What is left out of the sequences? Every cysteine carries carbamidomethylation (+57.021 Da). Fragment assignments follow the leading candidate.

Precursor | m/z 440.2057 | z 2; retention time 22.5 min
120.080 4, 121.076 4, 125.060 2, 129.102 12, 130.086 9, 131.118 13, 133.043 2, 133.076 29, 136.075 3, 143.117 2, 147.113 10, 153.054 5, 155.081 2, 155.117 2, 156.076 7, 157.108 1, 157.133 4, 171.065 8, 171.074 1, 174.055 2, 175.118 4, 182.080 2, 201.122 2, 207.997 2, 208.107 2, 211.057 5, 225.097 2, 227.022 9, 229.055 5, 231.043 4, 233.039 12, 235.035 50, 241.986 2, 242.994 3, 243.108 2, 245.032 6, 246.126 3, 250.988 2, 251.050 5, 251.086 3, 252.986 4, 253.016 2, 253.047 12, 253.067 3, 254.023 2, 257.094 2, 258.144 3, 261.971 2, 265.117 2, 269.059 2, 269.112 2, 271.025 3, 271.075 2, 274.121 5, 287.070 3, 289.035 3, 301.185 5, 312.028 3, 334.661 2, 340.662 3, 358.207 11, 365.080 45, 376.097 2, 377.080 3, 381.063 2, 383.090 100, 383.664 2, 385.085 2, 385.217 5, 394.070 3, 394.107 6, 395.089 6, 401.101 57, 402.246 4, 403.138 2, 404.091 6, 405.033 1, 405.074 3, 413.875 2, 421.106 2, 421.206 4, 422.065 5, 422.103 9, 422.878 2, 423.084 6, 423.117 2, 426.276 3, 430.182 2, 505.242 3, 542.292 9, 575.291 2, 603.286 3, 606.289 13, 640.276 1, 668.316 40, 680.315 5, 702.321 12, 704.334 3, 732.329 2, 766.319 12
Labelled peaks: 147.113 y(1)+ +K, 301.185 y(3)+ +PG, 358.207 y(4)+ +G, 505.242 y(5)+ +M(+15.99), 606.289 y(6)+ +T, 766.319 y(7)+ +C, 383.664 y(7)++, 274.121 b(2)+ +LC, 129.102 y(1)-H2O+, 130.086 y(1)-NH3+, 542.292 y(6)-CH4SO+, 702.321 y(7)-CH4SO+, 246.126 a(2)+, 133.043 imm(C(cam))
Possible peptides: {"LCTM(+15.99)GPGK": "very likely"}
Share of listed intensity explained: 15%
Backbone bonds with an ion: 6 of 7
Protein match: cGMP-dependent protein kinase 1 (PRKG1, Q13976)
Organism: Homo sapiens
Neutral mass: 878.397 Da
Stretches of unproven order: P6-G7

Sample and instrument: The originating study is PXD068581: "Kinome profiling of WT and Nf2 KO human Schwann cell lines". The sample was obtained from Homo sapiens. Sample details: strain: hTERT ipn02.3 2lambda Schwann cell line; material: cultured Schwann cells; genotype: NF2 knockout; clone: NF2 knockout clone 3; medium: DMEM with 10% fetal bovine serum; extract: multiplexed kinase inhibitor bead (MIB) enrichment. Cleavage enzyme: trypsin. Instrument: Q Exactive HF; fragmentation: HCD.